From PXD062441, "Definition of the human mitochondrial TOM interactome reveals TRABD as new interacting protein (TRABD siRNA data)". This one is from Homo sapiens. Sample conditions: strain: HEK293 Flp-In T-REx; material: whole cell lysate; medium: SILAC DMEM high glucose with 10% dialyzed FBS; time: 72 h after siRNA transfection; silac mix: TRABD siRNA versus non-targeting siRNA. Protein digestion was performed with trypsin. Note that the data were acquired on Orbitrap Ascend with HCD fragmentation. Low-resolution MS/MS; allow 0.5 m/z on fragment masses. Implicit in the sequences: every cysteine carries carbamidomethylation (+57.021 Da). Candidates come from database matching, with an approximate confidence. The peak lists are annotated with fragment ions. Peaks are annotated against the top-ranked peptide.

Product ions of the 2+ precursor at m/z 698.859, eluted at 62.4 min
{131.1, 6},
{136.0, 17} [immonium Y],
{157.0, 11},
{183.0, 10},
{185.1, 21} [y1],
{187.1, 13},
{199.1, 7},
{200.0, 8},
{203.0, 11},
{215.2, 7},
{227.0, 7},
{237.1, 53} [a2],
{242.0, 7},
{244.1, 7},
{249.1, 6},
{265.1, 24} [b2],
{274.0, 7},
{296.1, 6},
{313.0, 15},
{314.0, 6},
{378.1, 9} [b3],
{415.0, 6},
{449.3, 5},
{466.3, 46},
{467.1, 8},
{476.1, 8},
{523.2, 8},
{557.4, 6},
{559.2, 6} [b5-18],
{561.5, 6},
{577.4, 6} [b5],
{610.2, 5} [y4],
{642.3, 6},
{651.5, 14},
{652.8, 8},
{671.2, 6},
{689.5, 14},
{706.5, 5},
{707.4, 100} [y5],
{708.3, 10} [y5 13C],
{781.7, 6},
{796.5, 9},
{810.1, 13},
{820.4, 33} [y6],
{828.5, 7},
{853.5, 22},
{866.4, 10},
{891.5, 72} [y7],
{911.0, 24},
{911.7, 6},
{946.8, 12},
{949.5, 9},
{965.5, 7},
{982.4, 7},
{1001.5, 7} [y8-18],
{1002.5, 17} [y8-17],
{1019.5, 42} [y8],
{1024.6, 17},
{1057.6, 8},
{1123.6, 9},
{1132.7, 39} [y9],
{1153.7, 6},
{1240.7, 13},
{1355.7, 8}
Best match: TYLQALPYFDR[+10.0083]
Assignment confidence: 99%
Modifications: a heavy SILAC label on R11; Explained intensity: 49%; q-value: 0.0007; Source protein: NADH dehydrogenase [ubiquinone] iron-sulfur protein 2, mitochondrial (NDUFS2, O75306); Residues: 128-138; Protein's organism: Homo sapiens; Stretches of unproven order: T1-Y2, Y8-D10